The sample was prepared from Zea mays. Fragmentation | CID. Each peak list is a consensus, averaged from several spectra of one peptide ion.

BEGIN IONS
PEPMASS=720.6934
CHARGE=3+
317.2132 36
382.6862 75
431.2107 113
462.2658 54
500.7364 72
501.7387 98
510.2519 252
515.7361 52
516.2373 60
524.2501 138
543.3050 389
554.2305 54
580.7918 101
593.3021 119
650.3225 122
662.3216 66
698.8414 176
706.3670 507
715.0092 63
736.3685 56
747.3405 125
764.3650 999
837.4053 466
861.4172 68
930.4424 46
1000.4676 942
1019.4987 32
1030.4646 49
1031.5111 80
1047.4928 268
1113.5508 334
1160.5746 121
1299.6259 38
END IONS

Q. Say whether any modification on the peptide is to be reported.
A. None.

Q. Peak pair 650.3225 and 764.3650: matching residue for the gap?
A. The gap amounts to 114.0425; the matching residue is asparagine (N) at residue mass 114.0429.

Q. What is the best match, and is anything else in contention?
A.
1. PIGPPMGNPWIYMYPEGLK: 0.99

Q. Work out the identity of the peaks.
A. 317.21 -> y3, 462.27 -> b5, 500.74 -> y8²⁺, 543.31 -> y5, 593.30 -> b6, 650.32 -> b7, 698.84 -> y11²⁺, 706.37 -> y6, 715.01 -> prec-NH3³⁺, 736.37 -> a8, 747.34 -> b8-NH3, 764.37 -> b8, 837.41 -> y7, 861.42 -> b9, 1000.47 -> y8, 1019.50 -> a10, 1030.46 -> b10-NH3, 1047.49 -> b10, 1113.55 -> y9, 1160.57 -> b11, 1299.63 -> y10